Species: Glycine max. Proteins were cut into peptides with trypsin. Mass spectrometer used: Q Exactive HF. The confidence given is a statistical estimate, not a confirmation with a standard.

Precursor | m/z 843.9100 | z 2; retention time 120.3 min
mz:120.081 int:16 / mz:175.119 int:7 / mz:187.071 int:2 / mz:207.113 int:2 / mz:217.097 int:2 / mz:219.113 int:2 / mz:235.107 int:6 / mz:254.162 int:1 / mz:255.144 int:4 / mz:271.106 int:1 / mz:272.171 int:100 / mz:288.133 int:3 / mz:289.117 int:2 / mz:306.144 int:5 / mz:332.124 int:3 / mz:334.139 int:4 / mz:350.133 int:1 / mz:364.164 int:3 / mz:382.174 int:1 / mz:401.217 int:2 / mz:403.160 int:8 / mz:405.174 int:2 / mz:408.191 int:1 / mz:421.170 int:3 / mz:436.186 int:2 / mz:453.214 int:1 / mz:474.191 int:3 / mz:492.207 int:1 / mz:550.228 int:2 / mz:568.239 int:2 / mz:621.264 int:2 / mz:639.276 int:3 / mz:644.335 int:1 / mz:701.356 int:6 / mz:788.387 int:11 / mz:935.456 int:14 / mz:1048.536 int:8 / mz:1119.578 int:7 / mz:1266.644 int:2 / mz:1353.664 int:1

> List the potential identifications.
ADFSFALFSGGLSDPR (99%)

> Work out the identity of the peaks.
120.081 -> imm F; 175.119 -> y1; 187.071 -> b2; 207.113 -> int(FS-CO); 217.097 -> int(FS-H2O); 219.113 -> int(FA); 235.107 -> int(FS); 254.162 -> y2-H2O; 255.144 -> y2-NH3; 272.171 -> y2; 306.144 -> a3; 332.124 -> int(DFS-H2O); 334.139 -> b3; 350.133 -> int(DFS); 364.164 -> int(FSF-H2O); 382.174 -> int(FSF); 403.160 -> b4-H2O; 421.170 -> b4; 453.214 -> int(FSFA); 550.228 -> b5-H2O; 568.239 -> b5; 621.264 -> b6-H2O; 639.276 -> b6; 644.335 -> y6; 701.356 -> y7; 788.387 -> y8; 935.456 -> y9; 1048.536 -> y10; 1119.578 -> y11; 1266.644 -> y12; 1353.664 -> y13

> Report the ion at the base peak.
m/z 272.171, ion y2, the last 2 residues (PR), charge 1+.